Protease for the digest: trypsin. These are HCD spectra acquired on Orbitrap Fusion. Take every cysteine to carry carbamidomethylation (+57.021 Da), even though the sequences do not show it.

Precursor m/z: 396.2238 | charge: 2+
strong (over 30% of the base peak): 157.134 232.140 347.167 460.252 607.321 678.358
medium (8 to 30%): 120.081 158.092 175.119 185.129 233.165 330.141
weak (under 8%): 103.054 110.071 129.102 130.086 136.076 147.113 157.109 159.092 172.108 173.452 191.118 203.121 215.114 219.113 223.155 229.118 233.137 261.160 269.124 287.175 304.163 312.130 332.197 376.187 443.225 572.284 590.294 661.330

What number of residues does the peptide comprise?
Its length is 7 residues.

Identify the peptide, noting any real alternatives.
LAFIDGR, probability 0.99

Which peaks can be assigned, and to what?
{"imm. F": 120.081, "y1-H2O": 157.109, "a2": 157.134, "y1-NH3": 158.092, "y1": 175.119, "b2": 185.129, "AF-CO internal": 191.118, "y2-NH3": 215.114, "AF internal": 219.113, "ID internal": 229.118, "y2": 232.140, "FI-CO internal": 233.165, "FI internal": 261.160, "y5²⁺": 304.163, "y3-NH3": 330.141, "b3": 332.197, "y3": 347.167, "FID internal": 376.187, "y4-NH3": 443.225, "y4": 460.252, "y5-NH3": 590.294, "y5": 607.321, "y6-NH3": 661.330, "y6": 678.358}

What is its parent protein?
Transcription elongation factor GreA (greA, A0AA86AJ97, Sulfurospirillum multivorans), residues 57 to 63.